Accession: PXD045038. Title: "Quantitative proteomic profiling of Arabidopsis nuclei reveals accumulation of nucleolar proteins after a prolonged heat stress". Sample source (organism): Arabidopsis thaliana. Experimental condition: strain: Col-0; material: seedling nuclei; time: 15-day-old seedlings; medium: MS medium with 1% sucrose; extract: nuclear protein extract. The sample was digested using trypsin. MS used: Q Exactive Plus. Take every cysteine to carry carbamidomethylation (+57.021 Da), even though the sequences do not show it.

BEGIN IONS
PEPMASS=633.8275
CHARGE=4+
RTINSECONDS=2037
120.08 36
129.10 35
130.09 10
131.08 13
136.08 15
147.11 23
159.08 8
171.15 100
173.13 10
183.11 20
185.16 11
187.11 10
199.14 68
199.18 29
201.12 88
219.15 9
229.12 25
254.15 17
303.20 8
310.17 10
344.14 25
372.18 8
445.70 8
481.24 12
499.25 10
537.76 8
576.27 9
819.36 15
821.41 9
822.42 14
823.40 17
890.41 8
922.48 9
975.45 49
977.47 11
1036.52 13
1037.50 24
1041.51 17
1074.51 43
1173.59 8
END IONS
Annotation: {"y1 +K": 147.11, "y2 +Y": 310.17, "y4 +HE": 576.27, "y6 +NE": 819.36, "y8 +GV": 975.45, "y9(2+) +V": 537.76, "y10 +V": 1173.59, "b2 +VV": 199.14, "y1-H2O": 129.10, "y1-NH3": 130.09, "a2": 171.15, "int. SA-CO": 131.08, "int. SA": 159.08, "int. IS-CO": 173.13, "int. IS-H2O": 183.11, "int. IS": 201.12, "Imm-F": 120.08, "Imm-Y": 136.08}
Match: VVISAPSKDAPM(ox)FVVGVNEHEYK
Chance of being right: 90%
Mods: oxidation on M12
Theoretical neutral mass: 2531.2730 Da
Order not fixed by the main ion series: I3-F13, G16-V17, N18-E19, H20-E21